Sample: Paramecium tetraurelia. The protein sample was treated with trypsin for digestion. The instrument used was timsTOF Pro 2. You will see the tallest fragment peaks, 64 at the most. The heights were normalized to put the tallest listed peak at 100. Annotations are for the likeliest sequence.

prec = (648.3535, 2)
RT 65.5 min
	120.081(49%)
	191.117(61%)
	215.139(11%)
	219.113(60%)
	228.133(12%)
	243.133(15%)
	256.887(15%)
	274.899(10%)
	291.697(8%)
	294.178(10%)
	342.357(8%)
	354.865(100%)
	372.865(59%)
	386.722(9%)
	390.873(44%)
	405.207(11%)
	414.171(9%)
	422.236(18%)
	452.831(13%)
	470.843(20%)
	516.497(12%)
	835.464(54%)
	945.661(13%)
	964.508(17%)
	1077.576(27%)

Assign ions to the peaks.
{"y2 +FK": 294.18, "y3 +Q": 422.24, "y7": 835.46, "y8 +E": 964.51, "y9 +L": 1077.58, "b2 +AF": 219.11, "y3-17": 405.21, "a2": 191.12, "int. LE-28": 215.14, "int. VQ": 228.13, "int. LE": 243.13, "immonium F": 120.08}

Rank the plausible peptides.
1) AFLENSIVQFK (confident, 99%)

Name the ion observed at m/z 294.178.
The m/z 294.178 peak is y2, meaning the last 2 residues (FK), charge 1+.